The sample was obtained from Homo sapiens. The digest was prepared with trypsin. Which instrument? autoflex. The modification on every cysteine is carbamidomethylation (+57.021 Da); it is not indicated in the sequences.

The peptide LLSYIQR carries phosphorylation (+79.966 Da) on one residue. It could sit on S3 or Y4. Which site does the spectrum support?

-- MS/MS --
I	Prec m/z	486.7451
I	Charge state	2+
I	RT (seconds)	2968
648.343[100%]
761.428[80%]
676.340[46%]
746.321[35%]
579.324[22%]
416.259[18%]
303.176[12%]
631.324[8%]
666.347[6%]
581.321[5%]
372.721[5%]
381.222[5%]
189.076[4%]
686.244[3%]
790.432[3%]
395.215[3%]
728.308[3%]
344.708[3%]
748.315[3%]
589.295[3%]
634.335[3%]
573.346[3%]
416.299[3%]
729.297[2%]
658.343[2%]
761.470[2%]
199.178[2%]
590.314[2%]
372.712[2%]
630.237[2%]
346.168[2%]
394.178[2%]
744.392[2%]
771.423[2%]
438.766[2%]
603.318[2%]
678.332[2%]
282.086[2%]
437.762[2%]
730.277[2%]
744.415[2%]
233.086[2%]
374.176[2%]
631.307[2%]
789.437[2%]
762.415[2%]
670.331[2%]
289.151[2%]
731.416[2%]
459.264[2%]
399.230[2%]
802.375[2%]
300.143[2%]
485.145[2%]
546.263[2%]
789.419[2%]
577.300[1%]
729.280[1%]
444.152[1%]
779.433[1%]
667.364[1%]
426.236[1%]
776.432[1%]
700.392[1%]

The ion evidence from b3+ at 394.178 and y4+ at 579.324 matches a modified S3 and not a modification on Y4. S3 carries the modification: LLS[Phospho]YIQR.

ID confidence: 0.99
Explained peaks: 648.343 y5-H3PO4+; 761.428 y6-H3PO4+; 746.321 y5+; 579.324 y4+; 416.259 y3+; 303.176 y2+; 381.222 y6-H3PO4++; 728.308 y5-H2O+; 729.297 y5-NH3+; 199.178 a2+; 394.178 b3+; 437.762 precursor-H3PO4++; 670.331 b5+; 459.264 b4-H3PO4+; 399.230 y3-NH3+; 444.152 internal LS[Phospho]Y; 700.392 b6-H3PO4+